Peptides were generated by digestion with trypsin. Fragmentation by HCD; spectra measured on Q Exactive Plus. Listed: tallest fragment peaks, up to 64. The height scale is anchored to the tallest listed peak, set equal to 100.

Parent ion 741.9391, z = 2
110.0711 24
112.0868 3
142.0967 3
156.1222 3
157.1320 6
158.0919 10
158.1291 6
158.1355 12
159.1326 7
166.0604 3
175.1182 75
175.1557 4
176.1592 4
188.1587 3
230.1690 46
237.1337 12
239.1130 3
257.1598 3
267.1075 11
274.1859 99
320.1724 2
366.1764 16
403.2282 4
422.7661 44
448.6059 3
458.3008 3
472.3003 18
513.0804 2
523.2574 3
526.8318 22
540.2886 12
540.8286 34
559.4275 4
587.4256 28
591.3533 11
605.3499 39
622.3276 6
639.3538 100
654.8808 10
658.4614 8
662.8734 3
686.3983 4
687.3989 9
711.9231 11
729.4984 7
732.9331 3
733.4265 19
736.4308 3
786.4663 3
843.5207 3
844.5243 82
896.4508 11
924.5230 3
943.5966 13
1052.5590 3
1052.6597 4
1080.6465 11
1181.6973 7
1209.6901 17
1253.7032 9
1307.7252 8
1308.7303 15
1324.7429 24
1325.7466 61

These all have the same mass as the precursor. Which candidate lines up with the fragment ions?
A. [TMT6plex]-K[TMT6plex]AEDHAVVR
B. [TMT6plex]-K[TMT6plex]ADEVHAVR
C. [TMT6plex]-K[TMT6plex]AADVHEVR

The answer is C, [TMT6plex]-K[TMT6plex]AADVHEVR.

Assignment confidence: confident
Assigned peaks: 110.0711 imm(H), 112.0868 imm(R-NH3), 158.0919 y1-NH3, 175.1182 y1, 230.1690 intact tag, 237.1337 int(VH), 239.1130 int(HE-CO), 257.1598 y2-NH3, 267.1075 int(HE), 274.1859 y2, 366.1764 int(VHE), 403.2282 y3, 422.7661 b4^2+, 472.3003 b5^2+, 523.2574 y4-NH3, 540.2886 y4, 540.8286 b6^2+, 559.4275 a1, 587.4256 b1, 605.3499 b7^2+, 622.3276 y5-NH3, 639.3538 y5, 654.8808 b8^2+, 658.4614 b2, 729.4984 b3, 732.9331 precursor-H2O^2+, 733.4265 precursor-NH3^2+, 844.5243 b4, 896.4508 y8, 943.5966 b5, 1052.6597 a6, 1080.6465 b6, 1181.6973 a7, 1209.6901 b7